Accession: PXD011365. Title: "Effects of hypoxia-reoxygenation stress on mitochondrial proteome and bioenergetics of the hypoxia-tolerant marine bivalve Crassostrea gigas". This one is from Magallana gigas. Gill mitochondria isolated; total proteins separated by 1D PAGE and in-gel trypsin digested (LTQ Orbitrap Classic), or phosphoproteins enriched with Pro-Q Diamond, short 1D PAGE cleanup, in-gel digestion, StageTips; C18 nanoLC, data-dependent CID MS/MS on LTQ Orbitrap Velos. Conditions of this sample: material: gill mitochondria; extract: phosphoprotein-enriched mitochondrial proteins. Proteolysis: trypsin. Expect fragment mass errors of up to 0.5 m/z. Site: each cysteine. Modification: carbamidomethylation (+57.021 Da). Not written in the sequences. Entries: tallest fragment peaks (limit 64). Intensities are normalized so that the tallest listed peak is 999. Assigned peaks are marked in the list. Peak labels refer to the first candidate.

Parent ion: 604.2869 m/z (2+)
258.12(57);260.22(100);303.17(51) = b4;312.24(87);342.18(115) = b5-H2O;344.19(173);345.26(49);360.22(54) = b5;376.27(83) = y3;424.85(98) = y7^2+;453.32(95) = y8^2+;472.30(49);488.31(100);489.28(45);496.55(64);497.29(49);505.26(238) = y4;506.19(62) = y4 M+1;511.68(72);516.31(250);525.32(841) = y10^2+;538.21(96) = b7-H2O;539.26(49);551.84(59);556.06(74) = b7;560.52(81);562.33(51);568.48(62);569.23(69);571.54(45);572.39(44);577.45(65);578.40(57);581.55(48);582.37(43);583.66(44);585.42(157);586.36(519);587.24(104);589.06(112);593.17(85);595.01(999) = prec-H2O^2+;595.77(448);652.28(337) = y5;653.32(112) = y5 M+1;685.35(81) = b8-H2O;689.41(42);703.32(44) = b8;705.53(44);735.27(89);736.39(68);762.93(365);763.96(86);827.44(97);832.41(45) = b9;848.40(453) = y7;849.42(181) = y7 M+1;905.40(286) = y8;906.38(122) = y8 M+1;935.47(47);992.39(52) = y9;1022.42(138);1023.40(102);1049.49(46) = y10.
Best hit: SAGSGPVFENSR
Estimated probability: 99%
Modified residues: none
Molecular formula: C50H78N16O19
Theoretical neutral mass: 1206.5629 Da
Precursor error: -3.0 ppm
From protein: protein-tyrosine-phosphatase (CGI_10007013, K1QU94)
Measured neutral mass: 1206.559 Da
Order not fixed by the main ion series: S1-A2, P6-V7, N10-R12